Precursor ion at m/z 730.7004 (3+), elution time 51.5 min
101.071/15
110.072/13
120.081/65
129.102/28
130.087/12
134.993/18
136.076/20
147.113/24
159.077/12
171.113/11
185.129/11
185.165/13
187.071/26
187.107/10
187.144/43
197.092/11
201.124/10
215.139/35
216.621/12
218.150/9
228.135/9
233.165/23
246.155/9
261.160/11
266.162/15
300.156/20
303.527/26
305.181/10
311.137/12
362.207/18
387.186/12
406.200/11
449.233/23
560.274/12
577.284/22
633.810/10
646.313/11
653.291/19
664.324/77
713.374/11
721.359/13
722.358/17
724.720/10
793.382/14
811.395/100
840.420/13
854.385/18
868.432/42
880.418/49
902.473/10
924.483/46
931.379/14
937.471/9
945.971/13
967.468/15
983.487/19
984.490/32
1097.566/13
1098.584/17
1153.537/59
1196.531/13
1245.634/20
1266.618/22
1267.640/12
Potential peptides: {"DALSGTKYTTDILFSQGSSAK": "99%"}
Modifications: none
Error: -2.7 ppm
Matched intensity: 55%
Protein match: Sugar ABC transporter substrate-binding protein (chvE, A0ABT6TLF7)
Precursor neutral mass: 2189.079 Da
Residues the ladder does not order: D1-A2, G5-T9, T10-D11, G17-S18
Fragment matches: 147.113: y1 +K, 218.150: y2 +A, 305.181: y3 +S, 449.233: y5 +GS, 577.284: y6 +Q, 664.324: y7 +S, 811.395: y8 +F, 406.200: y8^2, 924.483: y9 +L, 902.473: y17^2, 945.971: y18^2 +S, 187.071: b2 +DA, 300.156: b3 +L, 387.186: b4 +S, 937.471: b9, 1153.537: b11 +TD, 1266.618: b12 +I, 633.810: b12^2, 129.102: y1-H2O, 130.087: y1-NH3, 201.124: y2-NH3, 560.274: y6-NH3, 646.313: y7-H2O, 793.382: y8-H2O, 159.077: a2, 185.129: AL internal, 233.165: LF-CO internal, 261.160: LF internal, 101.071: immonium Q, 120.081: immonium F, 136.076: immonium Y

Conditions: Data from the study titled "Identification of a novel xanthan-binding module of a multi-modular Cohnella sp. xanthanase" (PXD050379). The material is from Cohnella sp. A xanthan-degrading Cohnella sp. isolate from spoiled food thickener was grown on LB, glucose mineral medium or xanthan mineral medium. Culture supernatant secretomes (three biological replicates per medium) were compared by label-free proteomics to find xanthan-induced enzymes, leading to the xanthanase CspXan9 and its novel CBM66 xanthan-binding module. Sample conditions: strain: 56 VKM B-36720; genome: JAZDQE000000000; material: culture supernatant (secretome); extract: in-gel tryptic digest. Digestion protease: trypsin. Spectra from Q Exactive HF, fragmentation method HCD.